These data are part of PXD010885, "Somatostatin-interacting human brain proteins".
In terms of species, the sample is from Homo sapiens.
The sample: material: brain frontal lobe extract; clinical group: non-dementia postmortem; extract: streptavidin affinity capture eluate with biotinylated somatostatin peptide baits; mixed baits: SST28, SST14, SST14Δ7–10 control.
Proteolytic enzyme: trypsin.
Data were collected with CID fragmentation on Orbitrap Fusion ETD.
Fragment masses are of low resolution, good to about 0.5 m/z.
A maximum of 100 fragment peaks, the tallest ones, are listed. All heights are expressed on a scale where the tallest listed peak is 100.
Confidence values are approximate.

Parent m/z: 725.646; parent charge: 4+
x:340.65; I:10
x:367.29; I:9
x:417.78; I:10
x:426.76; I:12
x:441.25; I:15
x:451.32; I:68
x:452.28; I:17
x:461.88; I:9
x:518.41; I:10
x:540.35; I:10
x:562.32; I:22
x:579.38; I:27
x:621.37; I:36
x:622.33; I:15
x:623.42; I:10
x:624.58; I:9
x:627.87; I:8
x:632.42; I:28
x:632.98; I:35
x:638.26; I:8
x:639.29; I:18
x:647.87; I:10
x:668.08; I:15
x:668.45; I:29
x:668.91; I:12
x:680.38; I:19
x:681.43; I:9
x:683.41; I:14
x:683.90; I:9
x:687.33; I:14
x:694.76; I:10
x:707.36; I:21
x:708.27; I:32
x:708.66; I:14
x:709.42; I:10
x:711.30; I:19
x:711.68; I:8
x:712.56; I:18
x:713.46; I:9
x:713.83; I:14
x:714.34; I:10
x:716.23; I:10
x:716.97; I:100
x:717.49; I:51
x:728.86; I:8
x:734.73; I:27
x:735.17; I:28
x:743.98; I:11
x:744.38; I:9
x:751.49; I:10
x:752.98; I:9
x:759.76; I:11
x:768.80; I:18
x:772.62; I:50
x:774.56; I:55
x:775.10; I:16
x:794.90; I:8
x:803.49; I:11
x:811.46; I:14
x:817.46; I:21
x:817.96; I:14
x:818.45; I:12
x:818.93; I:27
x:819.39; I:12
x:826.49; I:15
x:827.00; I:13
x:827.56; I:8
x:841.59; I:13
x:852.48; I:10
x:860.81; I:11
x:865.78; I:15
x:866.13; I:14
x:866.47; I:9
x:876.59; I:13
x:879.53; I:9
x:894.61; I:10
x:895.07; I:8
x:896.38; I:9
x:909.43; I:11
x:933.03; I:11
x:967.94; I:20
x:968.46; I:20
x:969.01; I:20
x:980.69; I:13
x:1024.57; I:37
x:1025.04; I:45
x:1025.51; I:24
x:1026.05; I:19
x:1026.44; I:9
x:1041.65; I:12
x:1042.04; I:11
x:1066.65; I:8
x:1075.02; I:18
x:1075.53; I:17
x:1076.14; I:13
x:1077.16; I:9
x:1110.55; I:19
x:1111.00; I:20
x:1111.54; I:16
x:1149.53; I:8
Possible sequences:
- VIHDNFGIVEGLMTTVHAITATQK[+304.2054] (confidence 99%)
Mods: an iTRAQ 8-plex tag on K24 | Formula: C122[13C]7H211N34[15N]O38S | Calculated monoisotopic mass: 2898.5580 Da | Share of listed intensity explained: 23% | Bond coverage: 6 of 23 | Order not shown by the fragments: V1-I8, V9-L12, M13-I19, T22-Q23
Labelled peaks: y1 = 451.32; y1 M+1 = 452.28; y2 or b5 = 579.38; b12(2+) = 647.87; y3 = 680.38; y3 M+1 = 681.43; b6-H2O = 708.27; b20(3+) = 717.49; y4 = 751.49; y19(3+) or b22(3+) = 774.56; y12(2+) = 803.49; y5 = 852.48; b8 = 896.38; b19(2+) = 1024.57; b20(2+) = 1075.02; b21(2+) = 1110.55